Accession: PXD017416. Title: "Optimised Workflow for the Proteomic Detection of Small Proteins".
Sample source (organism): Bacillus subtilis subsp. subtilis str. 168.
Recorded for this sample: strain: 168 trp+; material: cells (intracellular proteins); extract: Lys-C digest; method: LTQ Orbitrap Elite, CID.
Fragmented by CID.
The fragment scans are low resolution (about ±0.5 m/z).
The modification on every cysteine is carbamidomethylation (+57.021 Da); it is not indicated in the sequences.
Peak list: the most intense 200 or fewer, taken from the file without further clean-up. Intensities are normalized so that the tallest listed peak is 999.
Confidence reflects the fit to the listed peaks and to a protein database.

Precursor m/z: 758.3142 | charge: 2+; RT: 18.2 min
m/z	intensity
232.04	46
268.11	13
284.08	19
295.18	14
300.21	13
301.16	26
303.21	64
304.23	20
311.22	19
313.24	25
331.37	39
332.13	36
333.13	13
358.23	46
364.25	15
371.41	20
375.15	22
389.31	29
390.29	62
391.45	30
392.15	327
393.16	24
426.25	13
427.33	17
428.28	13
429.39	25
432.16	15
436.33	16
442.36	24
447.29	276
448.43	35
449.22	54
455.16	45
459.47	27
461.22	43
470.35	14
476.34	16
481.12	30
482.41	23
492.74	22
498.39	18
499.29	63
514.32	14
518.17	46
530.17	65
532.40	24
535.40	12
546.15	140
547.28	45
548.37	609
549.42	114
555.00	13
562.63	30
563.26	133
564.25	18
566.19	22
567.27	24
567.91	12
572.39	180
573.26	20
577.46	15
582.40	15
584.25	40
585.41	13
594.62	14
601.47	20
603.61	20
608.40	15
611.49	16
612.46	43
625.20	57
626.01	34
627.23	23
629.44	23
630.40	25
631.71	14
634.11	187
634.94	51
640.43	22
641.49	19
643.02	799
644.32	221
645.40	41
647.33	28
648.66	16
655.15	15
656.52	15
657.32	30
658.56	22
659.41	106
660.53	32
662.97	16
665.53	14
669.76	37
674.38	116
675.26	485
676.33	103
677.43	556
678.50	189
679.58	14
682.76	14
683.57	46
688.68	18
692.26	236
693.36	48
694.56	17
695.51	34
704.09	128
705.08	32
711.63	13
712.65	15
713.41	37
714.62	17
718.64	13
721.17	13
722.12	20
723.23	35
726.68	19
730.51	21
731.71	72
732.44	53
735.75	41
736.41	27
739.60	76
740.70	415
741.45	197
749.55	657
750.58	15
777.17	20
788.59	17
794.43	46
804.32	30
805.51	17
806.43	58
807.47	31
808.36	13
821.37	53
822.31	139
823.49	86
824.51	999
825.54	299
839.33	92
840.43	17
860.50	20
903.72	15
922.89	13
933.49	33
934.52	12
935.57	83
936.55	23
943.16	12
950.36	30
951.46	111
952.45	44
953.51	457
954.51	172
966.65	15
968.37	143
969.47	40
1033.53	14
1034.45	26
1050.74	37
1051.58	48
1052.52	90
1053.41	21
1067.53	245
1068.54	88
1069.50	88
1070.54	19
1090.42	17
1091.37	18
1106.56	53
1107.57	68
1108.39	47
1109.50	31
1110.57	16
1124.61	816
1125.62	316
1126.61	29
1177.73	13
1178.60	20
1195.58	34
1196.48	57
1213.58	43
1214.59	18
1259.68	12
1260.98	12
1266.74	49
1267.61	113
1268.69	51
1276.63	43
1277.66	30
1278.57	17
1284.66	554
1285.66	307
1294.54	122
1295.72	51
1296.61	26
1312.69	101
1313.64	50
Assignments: -
Interpretation: no confident match
Observed mass: 1514.614 Da